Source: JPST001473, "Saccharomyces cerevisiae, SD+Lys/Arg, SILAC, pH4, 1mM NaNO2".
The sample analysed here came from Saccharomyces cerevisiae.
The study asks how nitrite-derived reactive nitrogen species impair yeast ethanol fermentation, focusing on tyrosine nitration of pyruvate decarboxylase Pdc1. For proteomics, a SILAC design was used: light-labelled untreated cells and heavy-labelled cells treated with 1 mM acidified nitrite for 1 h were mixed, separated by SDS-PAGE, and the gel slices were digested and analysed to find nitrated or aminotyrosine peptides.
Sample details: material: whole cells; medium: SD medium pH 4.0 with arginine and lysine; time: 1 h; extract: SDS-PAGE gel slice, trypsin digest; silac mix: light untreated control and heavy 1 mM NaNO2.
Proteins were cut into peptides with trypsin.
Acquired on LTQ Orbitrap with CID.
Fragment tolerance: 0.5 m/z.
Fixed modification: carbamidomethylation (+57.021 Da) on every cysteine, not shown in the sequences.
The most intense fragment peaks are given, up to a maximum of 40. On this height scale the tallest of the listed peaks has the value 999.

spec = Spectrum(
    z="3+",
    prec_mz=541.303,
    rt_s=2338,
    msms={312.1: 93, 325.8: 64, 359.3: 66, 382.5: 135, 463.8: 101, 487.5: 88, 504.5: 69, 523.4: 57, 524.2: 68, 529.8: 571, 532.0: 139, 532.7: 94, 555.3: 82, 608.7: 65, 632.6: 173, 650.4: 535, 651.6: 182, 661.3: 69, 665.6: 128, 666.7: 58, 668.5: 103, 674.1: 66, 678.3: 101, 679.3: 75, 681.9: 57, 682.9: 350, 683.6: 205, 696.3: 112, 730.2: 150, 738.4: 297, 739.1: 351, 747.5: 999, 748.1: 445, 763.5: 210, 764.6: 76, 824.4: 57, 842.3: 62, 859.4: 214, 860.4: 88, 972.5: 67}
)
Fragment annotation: 359.3 = y3 +VLK, 487.5 = y4 +K, 650.4 = y5 +Y, 325.8 = y5^2+, 763.5 = y6 +I, 382.5 = y6^2+, 463.8 = y7^2+ +Y, 682.9 = y11^2+, 747.5 = y12^2+ +E, 696.3 = b6, 859.4 = b7 +Y, 972.5 = b8 +I, 681.9 = b11^2+ +YKV, 674.1 = y11-18^2+, 842.3 = b7-17, 632.6 = y10^2+ or b10^2+, 738.4 = b12^2+ or y12-18^2+, 651.6 = y5 isotope, 764.6 = y6 isotope, 860.4 = b7 isotope
Sequence: KETYSSYIYKVLK
Assignment confidence: 99%
Alternatives: -
PTMs: none | Molecular formula: C77H120N16O22 | Theoretical neutral mass: 1620.8763 Da | Neutral mass: 1620.887 Da | Stretches of unproven order: T3-S6, L12-K13